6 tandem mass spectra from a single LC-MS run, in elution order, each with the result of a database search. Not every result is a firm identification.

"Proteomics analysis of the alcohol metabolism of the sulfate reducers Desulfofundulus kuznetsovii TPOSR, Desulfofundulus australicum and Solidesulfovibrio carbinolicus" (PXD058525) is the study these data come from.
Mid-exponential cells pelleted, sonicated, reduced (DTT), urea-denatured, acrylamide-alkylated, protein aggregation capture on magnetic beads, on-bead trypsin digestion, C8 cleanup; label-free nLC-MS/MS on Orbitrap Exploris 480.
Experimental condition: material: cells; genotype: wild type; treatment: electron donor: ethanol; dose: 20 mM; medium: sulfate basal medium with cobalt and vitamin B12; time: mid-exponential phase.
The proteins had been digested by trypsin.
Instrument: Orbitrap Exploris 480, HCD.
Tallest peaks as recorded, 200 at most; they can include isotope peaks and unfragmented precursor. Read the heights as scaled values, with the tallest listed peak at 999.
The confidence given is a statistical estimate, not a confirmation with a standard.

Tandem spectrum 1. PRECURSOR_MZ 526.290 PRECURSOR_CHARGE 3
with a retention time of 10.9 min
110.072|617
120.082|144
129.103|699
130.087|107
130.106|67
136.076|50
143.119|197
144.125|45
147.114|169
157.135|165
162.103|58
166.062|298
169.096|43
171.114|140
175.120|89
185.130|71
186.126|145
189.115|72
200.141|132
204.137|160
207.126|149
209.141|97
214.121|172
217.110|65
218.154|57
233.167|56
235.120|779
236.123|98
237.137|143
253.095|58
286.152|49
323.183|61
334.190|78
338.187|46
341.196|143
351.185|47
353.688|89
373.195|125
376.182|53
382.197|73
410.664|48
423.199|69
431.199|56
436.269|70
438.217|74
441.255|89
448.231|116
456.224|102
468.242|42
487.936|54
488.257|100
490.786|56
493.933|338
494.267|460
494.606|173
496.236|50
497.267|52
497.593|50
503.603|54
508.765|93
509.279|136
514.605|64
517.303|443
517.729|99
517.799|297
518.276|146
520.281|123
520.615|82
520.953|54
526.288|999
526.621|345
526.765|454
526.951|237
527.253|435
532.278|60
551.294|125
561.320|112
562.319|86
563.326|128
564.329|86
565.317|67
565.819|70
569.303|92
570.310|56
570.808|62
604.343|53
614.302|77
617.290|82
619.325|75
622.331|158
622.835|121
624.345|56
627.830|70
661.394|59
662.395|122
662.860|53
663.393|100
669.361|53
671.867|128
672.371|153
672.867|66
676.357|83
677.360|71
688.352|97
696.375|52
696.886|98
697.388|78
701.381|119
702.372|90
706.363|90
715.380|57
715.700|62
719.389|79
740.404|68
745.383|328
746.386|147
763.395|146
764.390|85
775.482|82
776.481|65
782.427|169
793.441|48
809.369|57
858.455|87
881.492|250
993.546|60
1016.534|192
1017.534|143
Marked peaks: no assignments
First choice: no reliable match

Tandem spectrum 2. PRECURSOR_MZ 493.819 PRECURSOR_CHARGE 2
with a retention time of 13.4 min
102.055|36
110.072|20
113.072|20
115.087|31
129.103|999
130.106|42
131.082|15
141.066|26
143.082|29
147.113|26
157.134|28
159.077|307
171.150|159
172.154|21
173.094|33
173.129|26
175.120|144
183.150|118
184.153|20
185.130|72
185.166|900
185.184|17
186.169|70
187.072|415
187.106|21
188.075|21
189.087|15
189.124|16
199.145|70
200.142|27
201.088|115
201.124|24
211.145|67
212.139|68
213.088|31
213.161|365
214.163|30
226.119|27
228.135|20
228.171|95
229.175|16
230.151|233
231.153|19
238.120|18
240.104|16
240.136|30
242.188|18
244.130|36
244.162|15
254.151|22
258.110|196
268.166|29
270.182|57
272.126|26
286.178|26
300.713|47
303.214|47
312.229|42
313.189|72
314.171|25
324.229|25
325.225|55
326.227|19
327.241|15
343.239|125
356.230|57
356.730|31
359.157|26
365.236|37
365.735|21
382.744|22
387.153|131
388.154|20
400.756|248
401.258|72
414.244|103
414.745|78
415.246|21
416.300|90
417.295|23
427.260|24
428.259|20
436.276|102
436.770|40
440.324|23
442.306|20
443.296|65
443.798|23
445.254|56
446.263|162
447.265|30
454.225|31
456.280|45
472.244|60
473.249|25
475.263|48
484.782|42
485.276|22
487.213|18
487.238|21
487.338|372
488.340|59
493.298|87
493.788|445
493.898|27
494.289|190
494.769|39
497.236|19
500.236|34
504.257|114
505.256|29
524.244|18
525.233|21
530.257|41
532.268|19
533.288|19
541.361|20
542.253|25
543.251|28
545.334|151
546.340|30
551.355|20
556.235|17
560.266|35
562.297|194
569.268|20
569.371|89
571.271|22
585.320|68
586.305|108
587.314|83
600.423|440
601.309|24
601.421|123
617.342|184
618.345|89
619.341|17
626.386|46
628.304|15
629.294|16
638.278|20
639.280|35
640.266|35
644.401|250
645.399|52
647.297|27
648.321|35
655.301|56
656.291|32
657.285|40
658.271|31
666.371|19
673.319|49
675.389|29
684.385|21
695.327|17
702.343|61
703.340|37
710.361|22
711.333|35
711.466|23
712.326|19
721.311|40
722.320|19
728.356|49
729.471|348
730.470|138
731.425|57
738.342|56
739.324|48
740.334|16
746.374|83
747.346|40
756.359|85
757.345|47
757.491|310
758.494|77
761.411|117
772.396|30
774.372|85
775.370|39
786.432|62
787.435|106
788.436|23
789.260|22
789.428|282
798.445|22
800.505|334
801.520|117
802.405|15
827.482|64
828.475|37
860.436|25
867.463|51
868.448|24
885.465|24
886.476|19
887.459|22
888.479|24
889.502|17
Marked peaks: y2 +GL 189.124 | y4 +KE 446.263 | y5 +V 545.334 | y6 +V 644.401 | y7 +I 757.491 | y8 2+ +K 443.296 | b2 +TK 230.151 | b3 +I 343.239 | b4 +V 442.306 | y6-H2O 626.386 | b2-H2O 212.139 | b3-H2O 325.225 | E immonium 102.055 | b2 M+1 231.153 | b3-H2O M+1 326.227 | y8 2+ M+1 443.798 | y4 M+1 447.265 | y5 M+1 546.340 | y6 M+1 645.399 | y7 M+1 758.494
First choice: TKIVVKEGL
Est. probability: 70%
Likely interfering peptide: VVNISGGVSR (2+), giving y1 175.120 | b2 199.145 | b3 313.189 | y5 475.263 | y6 562.297 | y8 789.428

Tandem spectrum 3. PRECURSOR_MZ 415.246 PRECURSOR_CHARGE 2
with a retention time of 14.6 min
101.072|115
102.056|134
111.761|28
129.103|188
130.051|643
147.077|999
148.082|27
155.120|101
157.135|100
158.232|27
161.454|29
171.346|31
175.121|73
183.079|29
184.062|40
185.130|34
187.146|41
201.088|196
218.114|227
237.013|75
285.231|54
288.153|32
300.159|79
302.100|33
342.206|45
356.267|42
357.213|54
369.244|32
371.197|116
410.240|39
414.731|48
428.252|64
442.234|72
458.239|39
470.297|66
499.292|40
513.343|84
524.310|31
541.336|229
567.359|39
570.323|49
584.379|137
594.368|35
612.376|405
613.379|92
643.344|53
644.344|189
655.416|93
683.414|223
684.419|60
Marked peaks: y1 +Q 147.077 | y2 +A 218.114 | b3 +KLD 357.213 | b4 +L 470.297 | b5 +A 541.336 | b6 +A 612.376 | b7 +A 683.414 | b7 2+ 342.206 | y1-NH3 130.051 | y2-NH3 201.088 | b5-NH3 524.310 | b6-H2O 594.368 | a5 513.343 | a6 584.379 | a7 655.416 | LA-CO internal 157.135 | LA internal 185.130 | DLA internal 300.159 | DLAA internal 371.197 | Q immonium 101.072 | y1 M+1 148.082 | b6 M+1 613.379 | b7 M+1 684.419
First choice: KLDLAAAQ
Est. probability: 80%

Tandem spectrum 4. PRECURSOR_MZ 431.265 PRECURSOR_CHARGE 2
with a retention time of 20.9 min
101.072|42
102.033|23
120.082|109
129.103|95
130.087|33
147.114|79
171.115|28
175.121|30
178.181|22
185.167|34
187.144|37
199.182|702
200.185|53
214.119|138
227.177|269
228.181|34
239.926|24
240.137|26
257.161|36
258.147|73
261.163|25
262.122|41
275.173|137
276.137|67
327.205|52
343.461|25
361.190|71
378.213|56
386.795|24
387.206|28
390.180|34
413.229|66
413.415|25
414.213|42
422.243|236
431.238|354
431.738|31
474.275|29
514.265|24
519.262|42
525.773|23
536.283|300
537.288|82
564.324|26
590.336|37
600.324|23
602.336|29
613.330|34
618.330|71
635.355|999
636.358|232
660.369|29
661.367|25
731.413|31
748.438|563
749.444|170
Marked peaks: y1 +K 147.114 | y2 +Q 275.173 | y3 +F 422.243 | y4 +N 536.283 | y5 +V 635.355 | y6 +L 748.438 | b2 +IL 227.177 | y1-H2O 129.103 | y1-NH3 130.087 | y2-H2O 257.161 | y2-NH3 258.147 | y4-NH3 519.262 | y5-NH3 618.330 | y6-NH3 731.413 | a2 199.182 | VN internal 214.119 | NF internal 262.122 | FQ internal 276.137 | LVN internal 327.205 | VNF internal 361.190 | NFQ internal 390.180 | LVNF internal 474.275 | Q immonium 101.072 | F immonium 120.082 | a2 M+1 200.185 | b2 M+1 228.181 | y4 M+1 537.288 | y5 M+1 636.358 | y6 M+1 749.444
First choice: ILVNFQK
Est. probability: 98%
Monoisotopic mass: 860.5120 Da

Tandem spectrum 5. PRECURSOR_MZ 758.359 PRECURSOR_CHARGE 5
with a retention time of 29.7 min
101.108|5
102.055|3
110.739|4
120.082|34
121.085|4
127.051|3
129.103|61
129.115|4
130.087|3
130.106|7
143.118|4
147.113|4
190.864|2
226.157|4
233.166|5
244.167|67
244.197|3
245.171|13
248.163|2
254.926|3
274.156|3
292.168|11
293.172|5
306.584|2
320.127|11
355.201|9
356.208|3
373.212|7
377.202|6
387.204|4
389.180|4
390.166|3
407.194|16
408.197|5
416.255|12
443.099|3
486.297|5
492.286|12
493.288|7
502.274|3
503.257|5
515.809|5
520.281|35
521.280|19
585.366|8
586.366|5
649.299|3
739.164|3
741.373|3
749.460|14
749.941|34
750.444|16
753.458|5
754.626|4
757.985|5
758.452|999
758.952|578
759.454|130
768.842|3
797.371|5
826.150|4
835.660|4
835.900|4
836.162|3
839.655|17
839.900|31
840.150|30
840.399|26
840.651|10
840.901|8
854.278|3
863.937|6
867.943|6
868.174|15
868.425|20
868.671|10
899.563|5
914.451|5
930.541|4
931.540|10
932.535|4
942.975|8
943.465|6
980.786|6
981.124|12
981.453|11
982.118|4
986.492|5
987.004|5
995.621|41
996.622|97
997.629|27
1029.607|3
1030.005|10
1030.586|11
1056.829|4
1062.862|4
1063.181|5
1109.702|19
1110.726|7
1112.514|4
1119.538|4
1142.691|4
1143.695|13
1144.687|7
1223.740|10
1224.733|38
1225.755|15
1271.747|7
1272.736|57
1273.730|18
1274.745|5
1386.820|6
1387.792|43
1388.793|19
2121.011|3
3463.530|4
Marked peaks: no assignments
First choice: no confident match

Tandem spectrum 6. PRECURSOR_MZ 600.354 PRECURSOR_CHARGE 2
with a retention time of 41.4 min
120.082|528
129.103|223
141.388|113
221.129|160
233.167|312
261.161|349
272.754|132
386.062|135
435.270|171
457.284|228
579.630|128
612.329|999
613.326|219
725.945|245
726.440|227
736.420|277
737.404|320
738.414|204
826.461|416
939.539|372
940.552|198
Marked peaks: y5 612.329 | y7 +TI 826.461 | y8 +L 939.539 | b2 +LF 261.161 | b4-H2O 457.284 | a2 233.167 | F immonium 120.082
First choice: LFLTIPGPWR
Est. probability: 85%
Monoisotopic mass: 1198.6863 Da